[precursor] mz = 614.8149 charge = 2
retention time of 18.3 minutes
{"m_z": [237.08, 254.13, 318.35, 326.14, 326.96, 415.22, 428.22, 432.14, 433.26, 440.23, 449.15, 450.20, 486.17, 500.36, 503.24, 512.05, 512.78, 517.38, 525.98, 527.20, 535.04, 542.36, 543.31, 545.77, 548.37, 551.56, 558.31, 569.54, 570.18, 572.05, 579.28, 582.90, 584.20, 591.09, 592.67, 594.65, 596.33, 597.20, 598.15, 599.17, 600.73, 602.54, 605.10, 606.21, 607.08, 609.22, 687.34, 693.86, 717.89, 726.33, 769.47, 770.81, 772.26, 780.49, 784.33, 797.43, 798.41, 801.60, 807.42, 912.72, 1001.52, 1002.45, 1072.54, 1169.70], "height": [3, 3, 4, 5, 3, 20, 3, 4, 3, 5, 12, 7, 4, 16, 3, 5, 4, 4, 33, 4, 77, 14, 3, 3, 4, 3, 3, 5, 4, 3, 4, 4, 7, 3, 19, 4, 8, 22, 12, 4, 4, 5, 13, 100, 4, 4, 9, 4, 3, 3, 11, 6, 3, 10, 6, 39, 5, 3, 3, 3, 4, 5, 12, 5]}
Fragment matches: y3 (432.14), y4 (503.24), y6 (687.34), y9 (1001.52), y10 (1072.54), b4 (428.22), b5 (542.36), b7 (726.33), b8 (797.43), b10^2+ (525.98), y3-17 (415.22), y4-17 (486.17), y7-17 (784.33), b8-17 (780.49), a8 (769.47), precursor-18^2+ (606.21), b5 isotope (543.31), b8 isotope (798.41)
Assignment: RATVNPSAPRC[+57.0215] [99%]
Formula: C49H85N19O16S
Error: +0.8 ppm
Share of listed intensity explained: 46%
Cleavages seen: 7 of 10
Protein match: Monocyte differentiation antigen CD14 (CD14, P08571)
Position in protein: 262-272
Organism: Homo sapiens
Residues whose order the peaks leave open: T3-V4, P6-S7, P9-R10

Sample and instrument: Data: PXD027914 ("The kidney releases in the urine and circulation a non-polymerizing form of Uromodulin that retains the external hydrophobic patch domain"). The sample was prepared from Homo sapiens. Sample details: method: Orbitrap Fusion Lumos, chymotrypsin digest, CID. The enzyme used for digestion was chymotrypsin. The spectra were recorded with CID fragmentation. The fragment scans are low resolution (about ±0.5 m/z).